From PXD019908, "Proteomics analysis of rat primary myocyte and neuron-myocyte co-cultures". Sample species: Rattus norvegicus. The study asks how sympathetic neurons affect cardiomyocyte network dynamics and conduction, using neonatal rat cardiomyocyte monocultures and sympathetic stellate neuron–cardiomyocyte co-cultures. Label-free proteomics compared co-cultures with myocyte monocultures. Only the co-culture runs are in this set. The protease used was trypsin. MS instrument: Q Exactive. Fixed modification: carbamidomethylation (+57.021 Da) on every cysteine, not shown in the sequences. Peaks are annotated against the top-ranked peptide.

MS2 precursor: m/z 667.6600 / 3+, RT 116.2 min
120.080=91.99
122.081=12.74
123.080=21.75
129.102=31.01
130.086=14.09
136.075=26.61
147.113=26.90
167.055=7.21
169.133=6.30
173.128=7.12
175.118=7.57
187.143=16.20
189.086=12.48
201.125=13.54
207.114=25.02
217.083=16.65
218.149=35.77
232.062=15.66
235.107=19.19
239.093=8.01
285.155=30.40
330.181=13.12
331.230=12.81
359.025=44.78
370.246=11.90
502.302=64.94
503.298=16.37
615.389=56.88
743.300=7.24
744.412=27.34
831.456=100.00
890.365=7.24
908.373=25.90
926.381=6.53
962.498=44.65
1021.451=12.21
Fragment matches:
120.080 → immonium F
129.102 → y1-H2O
130.086 → y1-NH3
147.113 → y1
189.086 → int(SE-CO)
201.125 → y2-NH3
207.114 → a2
217.083 → int(SE)
218.149 → y2
235.107 → b2
285.155 → int(LGN)
330.181 → b3-H2O
331.230 → y3
502.302 → y5
615.389 → y6
744.412 → y7
831.456 → y8
908.373 → b8-H2O
926.381 → b8
962.498 → y9
1021.451 → b9-H2O
Likeliest peptide: FSLSCTETLMSELGNIAK
Confidence: very high
Also possible: none
Theoretical neutral mass: 1999.9595 Da; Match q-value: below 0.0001